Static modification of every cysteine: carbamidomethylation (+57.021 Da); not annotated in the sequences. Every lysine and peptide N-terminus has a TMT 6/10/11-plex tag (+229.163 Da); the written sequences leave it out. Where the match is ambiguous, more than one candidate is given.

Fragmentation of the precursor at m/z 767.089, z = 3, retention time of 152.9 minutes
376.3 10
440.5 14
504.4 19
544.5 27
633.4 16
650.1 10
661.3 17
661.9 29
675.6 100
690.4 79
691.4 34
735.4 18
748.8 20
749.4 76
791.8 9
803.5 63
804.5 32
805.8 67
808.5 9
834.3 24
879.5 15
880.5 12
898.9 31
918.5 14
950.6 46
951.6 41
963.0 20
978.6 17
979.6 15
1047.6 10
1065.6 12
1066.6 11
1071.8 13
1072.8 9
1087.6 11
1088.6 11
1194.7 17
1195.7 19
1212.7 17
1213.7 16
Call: SYTLNAVSFHFLGEQK
Estimated confidence: almost certain, 99%
Modified residues: only the fixed ones | Elemental formula: C101[13C]8H165N23[15N]2O29 | Bonds covered: 11 of 15 | Source protein: DNA polymerase delta catalytic subunit (POLD1, P28340) | Precursor neutral mass: 2298.245 Da | Residues whose order the peaks leave open: S1-N5
Ions assigned:
376.3	y1
504.4	y2
633.4	y3
690.4	y4
803.5	y5
950.6	y6
1087.6	y7
544.5	y7^2+
661.3	y9^2+
808.5	b5
879.5	b6
978.6	b7
1065.6	b8
1212.7	b9
675.6	b10^2+
748.8	b11^2+
805.8	b12^2+
834.3	b13^2+
898.9	b14^2+
963.0	b15^2+
1047.6	b8-H2O
1194.7	b9-H2O
1195.7	b9-NH3
691.4	y4 isotope
804.5	y5 isotope
1213.7	b9 isotope

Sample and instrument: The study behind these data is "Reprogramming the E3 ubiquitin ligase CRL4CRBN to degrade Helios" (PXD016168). The sample under study is from Homo sapiens. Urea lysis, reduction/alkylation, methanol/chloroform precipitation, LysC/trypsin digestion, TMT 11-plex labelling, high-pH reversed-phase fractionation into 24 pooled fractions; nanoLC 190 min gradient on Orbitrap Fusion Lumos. Recorded for this sample: run type: fraction series; strain: Jurkat; material: cells; health: T-cell acute lymphoblastic leukemia cell line; time: 4 hours; tmt channels: vehicle (DMSO) x3, ALV1 1 µM, ALV2 1 µM; fraction: 3. Proteins were proteolysed with trypsin. Fragmentation: CID; instrument: Orbitrap Fusion Lumos. Fragment m/z values are accurate only to about 0.5.